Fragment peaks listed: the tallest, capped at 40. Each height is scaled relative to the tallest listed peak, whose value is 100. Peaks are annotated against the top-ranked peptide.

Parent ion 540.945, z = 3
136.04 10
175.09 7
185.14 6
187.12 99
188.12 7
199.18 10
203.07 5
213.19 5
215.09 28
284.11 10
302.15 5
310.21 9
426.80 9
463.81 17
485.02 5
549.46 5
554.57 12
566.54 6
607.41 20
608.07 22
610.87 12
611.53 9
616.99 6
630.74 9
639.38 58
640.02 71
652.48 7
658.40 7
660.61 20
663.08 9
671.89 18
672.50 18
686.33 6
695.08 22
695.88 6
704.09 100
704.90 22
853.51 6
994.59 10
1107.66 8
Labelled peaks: 136.04 [imm Y]; 187.12 [a(2)+]; 215.09 [b(2)+]; 310.21 [y(2)+]; 426.80 [y(10)+++]; 463.81 [y(11)-H2O+++]; 639.38 [y(10)++]; 695.08 [y(11)-H2O++]; 704.09 [y(11)++]
Leading candidate: DVEPIRVAFM[Oxidation]HYK 90%
Modifications: oxidation on M10
Elemental formula: C74H113N19O20S
Share of listed intensity explained: 49%
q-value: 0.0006
Protein match: Transcription activator effector binding (Ccel_3263, B8I0Z6)
Measured neutral mass: 1619.813 Da
Order taken from the database: D1-V2, P4-H11, Y12-K13

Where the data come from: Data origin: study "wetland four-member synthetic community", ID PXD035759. Experimental condition: organism: Ruminiclostridium cellulolyticum + Desulfovibrio vulgaris + Methanospirillum hungatei + Methanosaeta concilii; strain: H10 + Hildenborough + JF-1 + GP6; material: cells (quad-culture cell pellet); medium: modified VM medium with 10 g/L cellulose. Digestion enzyme: trypsin. Instrument and fragmentation method: LTQ Orbitrap Elite, HCD. Fragment tolerance: 0.5 m/z.